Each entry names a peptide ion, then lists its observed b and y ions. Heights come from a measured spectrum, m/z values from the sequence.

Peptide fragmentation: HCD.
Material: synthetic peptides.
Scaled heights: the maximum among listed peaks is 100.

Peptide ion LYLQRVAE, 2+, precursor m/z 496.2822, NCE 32
148.060	8	y(1)+
219.098	5	y(2)+
277.155	19	b(2)+
337.703	2	b(5)++
358.208	2	y(6)++
474.267	9	y(4)+
602.326	31	y(5)+
674.398	5	b(5)+
715.410	100	y(6)+
773.467	2	b(6)+
844.504	2	b(7)+
878.473	28	y(7)+

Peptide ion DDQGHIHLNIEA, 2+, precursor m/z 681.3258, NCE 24
219.098	5	y(2)+
231.061	1	b(2)+
332.182	6	y(3)+
359.120	1	b(3)+
402.175	1	b(7)++
416.141	1	b(4)+
446.225	3	y(4)+
458.717	3	b(8)++
515.739	69	b(9)++
553.200	5	b(5)+
559.309	2	y(5)+
566.299	7	y(10)++
572.281	62	b(10)++
623.812	3	y(11)++
636.802	100	b(11)++
666.284	4	b(6)+
696.367	3	y(6)+
803.343	9	b(7)+
809.452	2	y(7)+
916.427	10	b(8)+
946.510	1	y(8)+
1003.532	3	y(9)+
1030.470	10	b(9)+
1143.554	10	b(10)+

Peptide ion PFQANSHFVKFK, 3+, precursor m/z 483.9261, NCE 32
147.113	71	y(1)+
245.128	60	b(2)+
294.181	100	y(2)+
334.710	2	y(5)++
373.187	29	b(3)+
391.683	24	b(7)++
403.240	20	y(6)++
422.276	47	y(3)+
444.224	11	b(4)+
446.756	11	y(7)++
465.217	12	b(8)++
503.777	16	y(8)++
514.751	2	b(9)++
521.345	34	y(4)+
539.296	52	y(9)++
558.267	8	b(5)+
603.325	34	y(10)++
645.299	8	b(6)+
652.333	1	b(11)++
668.413	54	y(5)+
676.859	82	y(11)++
782.358	8	b(7)+
805.472	17	y(6)+
892.504	17	y(7)+
929.426	4	b(8)+
1006.547	19	y(8)+
1028.495	4	b(9)+
1077.584	42	y(9)+

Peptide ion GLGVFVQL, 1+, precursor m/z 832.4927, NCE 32
132.102	2	y(1)+
171.113	14	b(2)+
228.134	100	b(3)+
260.160	44	y(2)+
327.203	52	b(4)+
359.229	14	y(3)+
474.271	44	b(5)+
506.297	4	y(4)+
573.340	12	b(6)+
701.398	3	b(7)+

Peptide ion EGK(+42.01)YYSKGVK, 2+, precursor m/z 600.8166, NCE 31
147.113	36	y(1)+
246.181	6	y(2)+
303.203	26	y(3)+
357.177	44	b(3)+
422.732	3	y(7)++
431.298	12	y(4)+
507.785	29	y(8)++
518.330	38	y(5)+
520.240	6	b(4)+
536.295	27	y(9)++
681.393	76	y(6)+
844.456	100	y(7)+
955.452	3	b(8)+
1014.562	8	y(8)+
1054.520	11	b(9)+
1071.583	3	y(9)+

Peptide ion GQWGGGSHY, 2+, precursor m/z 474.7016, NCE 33
182.081	6	y(1)+
186.087	55	b(2)+
319.140	48	y(2)+
372.167	3	b(3)+
382.162	3	y(7)++
406.172	9	y(3)+
429.188	2	b(4)+
463.194	10	y(4)+
520.215	27	y(5)+
577.237	100	y(6)+
763.316	67	y(7)+

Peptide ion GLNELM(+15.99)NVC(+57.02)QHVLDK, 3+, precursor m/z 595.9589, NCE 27
147.113	15	y(1)+
171.113	24	b(2)+
262.140	10	y(2)+
285.156	10	b(3)+
375.224	14	y(3)+
414.198	6	b(4)+
450.224	9	y(7)++
474.292	4	y(4)+
556.779	13	y(9)++
611.351	7	y(5)+
630.297	46	y(10)++
686.839	62	y(11)++
739.410	3	y(6)+
751.361	35	y(12)++
808.382	100	y(13)++
899.440	19	y(7)+
998.509	5	y(8)+
1112.552	11	y(9)+
1259.587	5	y(10)+

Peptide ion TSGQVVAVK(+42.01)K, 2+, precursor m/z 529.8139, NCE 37
147.113	30	y(1)+
189.087	39	b(2)+
246.108	5	b(3)+
317.218	100	y(2)+
374.167	21	b(4)+
416.287	38	y(3)+
473.235	6	b(5)+
487.324	70	y(4)+
586.392	81	y(5)+
685.461	52	y(6)+
813.519	5	y(7)+
870.541	21	y(8)+
957.573	5	y(9)+

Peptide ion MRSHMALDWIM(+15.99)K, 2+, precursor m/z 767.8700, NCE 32
147.113	13	y(1)+
288.149	5	b(2)+
294.148	56	y(2)+
357.662	4	b(6)++
407.232	9	y(3)+
414.204	3	b(7)++
471.718	44	b(8)++
512.240	8	b(4)+
564.758	35	b(9)++
593.312	11	y(4)+
621.300	11	b(10)++
643.280	7	b(5)+
708.339	5	y(5)+
714.317	10	b(6)+
827.401	14	b(7)+
892.460	3	y(7)+
942.428	100	b(8)+
1128.508	40	b(9)+
1241.592	32	b(10)+
1388.627	3	b(11)+